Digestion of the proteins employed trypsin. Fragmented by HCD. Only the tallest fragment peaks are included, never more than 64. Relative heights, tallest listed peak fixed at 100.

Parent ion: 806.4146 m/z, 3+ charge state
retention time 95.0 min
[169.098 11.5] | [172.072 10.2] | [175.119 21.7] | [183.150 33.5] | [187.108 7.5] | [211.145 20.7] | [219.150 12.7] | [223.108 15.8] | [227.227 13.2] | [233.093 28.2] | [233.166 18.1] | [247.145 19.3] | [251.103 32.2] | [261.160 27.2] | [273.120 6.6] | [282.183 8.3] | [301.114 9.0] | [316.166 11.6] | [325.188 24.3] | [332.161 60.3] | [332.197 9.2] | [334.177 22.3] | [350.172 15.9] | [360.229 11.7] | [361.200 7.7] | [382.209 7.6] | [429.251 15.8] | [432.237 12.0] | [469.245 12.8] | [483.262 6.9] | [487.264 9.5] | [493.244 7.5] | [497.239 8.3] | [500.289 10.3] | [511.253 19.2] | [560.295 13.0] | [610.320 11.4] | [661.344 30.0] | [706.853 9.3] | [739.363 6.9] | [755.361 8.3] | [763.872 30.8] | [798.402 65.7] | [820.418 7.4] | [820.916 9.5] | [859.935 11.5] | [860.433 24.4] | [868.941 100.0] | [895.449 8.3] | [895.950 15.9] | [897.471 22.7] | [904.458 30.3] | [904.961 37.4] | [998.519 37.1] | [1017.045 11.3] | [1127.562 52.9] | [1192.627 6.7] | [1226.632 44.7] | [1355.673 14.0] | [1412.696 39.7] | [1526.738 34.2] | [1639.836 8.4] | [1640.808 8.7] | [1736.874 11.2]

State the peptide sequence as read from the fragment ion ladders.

A precursor at m/z 806.4146 with charge 3+ means a neutral mass of 2416.222 Da.

y ions, from the C-terminus, starting at water plus a proton (19.018):
y1 175.119: +156.101 = R
y2 361.200: +186.081 = W
y3 432.237: +71.037 = A
y4 560.295: +128.058 = Q
y5 661.344: +101.049 = T
y6 798.402: +137.058 = H
y7 897.471: +99.069 = V
y8 998.519: +101.048 = T
y9 1127.562: +129.043 = E
y10 1226.632: +99.070 = V
y11 1355.673: +129.041 = E
y12 1412.696: +57.023 = G
y13 1526.738: +114.042 = N
y14 1639.836: +113.098 = L/I
y15 1736.874: +97.038 = P
End of the y ladder to MH+: 680.36 = a stretch of undetermined residues

Take a proton (1.007) as the start and read the b series from the N-terminus:
b2 251.103: +250.096 = possibly C + F, or S + Y (order not shown)
b3 350.172: +99.069 = V
b4 497.239: +147.067 = F
b5 610.320: +113.081 = L/I

Across the two ladders, b 610.320 to the complement of y 1736.874: 71.04 = A

Combined: <gap 250.096>VFLAPLNGEVETVHTQAWR. These steps give only the mass of each gap. L stands for leucine or isoleucine, which have the same mass.

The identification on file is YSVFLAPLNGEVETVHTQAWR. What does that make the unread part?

The gap of 250.096 is YS, calculated 250.095.
Peptide mass: 2416.218 Da (calculated).

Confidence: near certain
Interpreted peaks: 169.098 int. AP | 172.072 int. NG | 175.119 y1 | 183.150 int. PL-CO | 187.108 int. SV | 211.145 int. PL | 219.150 int. VF-CO | 223.108 a2 | 233.093 b2-H2O | 233.166 int. FL-CO | 247.145 int. VF | 251.103 b2 | 261.160 int. FL | 282.183 int. LAP | 301.114 int. NGE | 316.166 int. SVF-H2O | 325.188 int. PLN | 332.161 b3-H2O | 332.197 int. FLA | 334.177 int. SVF | 350.172 b3 | 360.229 int. VFL | 361.200 y2 | 382.209 int. PLNG | 429.251 int. FLAP | 432.237 y3 | 469.245 a4 | 497.239 b4 | 511.253 int. PLNGE | 560.295 y4 | 610.320 b5 | 661.344 y5 | 706.853 y12 2+ | 755.361 y13-NH3 2+ | 763.872 y13 2+ | 798.402 y6 | 820.418 y14 2+ | 820.916 y14 2+ isotope | 859.935 y15-H2O 2+ | 860.433 y15-NH3 2+ | 868.941 y15 2+ | 895.449 y16-H2O 2+ | 895.950 y16-NH3 2+ | 897.471 y7 | 904.458 y16 2+ | 904.961 y16 2+ isotope | 998.519 y8 | 1127.562 y9 | 1226.632 y10 | 1355.673 y11 | 1412.696 y12 | 1526.738 y13 | 1639.836 y14 | 1736.874 y15